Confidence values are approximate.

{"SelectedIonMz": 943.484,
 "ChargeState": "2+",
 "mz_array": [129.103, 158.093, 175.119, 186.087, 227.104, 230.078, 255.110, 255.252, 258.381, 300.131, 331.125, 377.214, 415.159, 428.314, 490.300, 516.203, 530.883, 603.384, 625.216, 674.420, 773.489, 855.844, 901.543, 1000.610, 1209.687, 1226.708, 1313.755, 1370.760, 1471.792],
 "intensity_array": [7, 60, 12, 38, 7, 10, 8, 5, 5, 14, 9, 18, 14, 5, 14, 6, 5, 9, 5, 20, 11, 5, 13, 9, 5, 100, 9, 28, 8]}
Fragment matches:
ion	m/z
y(1)	175.119
y(3)	377.214
y(4)	490.300
y(5)	603.384
y(6)	674.420
y(7)	773.489
y(8)	901.543
y(9)	1000.610
y(11)	1226.708
y(12)	1313.755
y(13)	1370.760
y(14)	1471.792
b(2)	186.087
b(3)	300.131
b(4)	415.159
b(5)	516.203
y(11)-NH3	1209.687
a(2)	158.093
internal PE	227.104
internal ND	230.078
internal NDT	331.125
Matches: {"(cam)-GANDTGSPEVQVALLTTR": "favoured"}
Precursor neutral mass: 1884.953 Da

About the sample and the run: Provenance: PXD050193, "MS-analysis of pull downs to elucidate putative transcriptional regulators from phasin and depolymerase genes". Material from Cupriavidus necator H16 was analysed. Sample conditions: strain: Re2058/pCB113 (derived from H16); material: promoter pull-down eluate from crude protein extract; medium: mineral salts medium with canola oil and urea; treatment: promoter DNA pull-down. Peptides were produced with trypsin as the protease. Analysis was carried out on Q Exactive HF. The peak lists were processed by MaxQuant, which moves fragments of known charge to their 1+ m/z.